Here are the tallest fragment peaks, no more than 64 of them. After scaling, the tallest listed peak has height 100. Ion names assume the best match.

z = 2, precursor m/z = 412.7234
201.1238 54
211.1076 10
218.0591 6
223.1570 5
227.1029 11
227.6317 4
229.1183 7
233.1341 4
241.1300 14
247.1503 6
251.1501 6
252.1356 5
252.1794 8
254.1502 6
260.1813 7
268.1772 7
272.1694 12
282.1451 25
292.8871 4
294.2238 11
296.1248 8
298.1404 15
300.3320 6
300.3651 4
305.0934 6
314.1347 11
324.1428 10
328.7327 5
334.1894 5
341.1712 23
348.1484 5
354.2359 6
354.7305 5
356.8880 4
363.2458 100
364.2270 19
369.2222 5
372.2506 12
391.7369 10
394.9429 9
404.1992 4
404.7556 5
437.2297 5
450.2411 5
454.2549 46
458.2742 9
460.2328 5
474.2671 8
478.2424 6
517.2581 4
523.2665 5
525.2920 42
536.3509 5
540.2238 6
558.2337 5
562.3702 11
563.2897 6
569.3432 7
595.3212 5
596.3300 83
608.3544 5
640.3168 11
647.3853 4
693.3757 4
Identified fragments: 341.1712 y2 | 454.2549 y3 | 525.2920 y4 | 596.3300 y5 | 229.1183 b2 | 324.1428 y2-NH3 | 437.2297 y3-NH3 | 211.1076 b2-H2O | 282.1451 b3-H2O | 201.1238 a2
Call: EVAALC(cam)R(+6)
Match confidence: 98%
Lower-ranked matches: -
Elemental formula: C27[13C]6H59N11O11S
Calculated monoisotopic mass: 823.4318 Da
Precursor error: +0.6 ppm
Share of listed intensity explained: 39%
Backbone bonds with an ion: 4 of 6
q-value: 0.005
Taxon: Homo sapiens
Precursor neutral mass: 823.432 Da
Order not shown by the fragments: E1-V2, C6-R7

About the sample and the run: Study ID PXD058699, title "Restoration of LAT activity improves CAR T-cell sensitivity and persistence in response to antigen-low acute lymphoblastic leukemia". organism=Homo sapiens. Sample conditions: strain: Jurkat (CD22BBz CAR clone) co-incubated with NALM6; material: cells; time: 15 min co-incubation; extract: phosphopeptides (TiO2 and Fe-NTA enrichment); fraction: high pH fraction 6. Proteolysis: trypsin. Tandem mass spectra were obtained on Q Exactive HF-X by means of HCD fragmentation.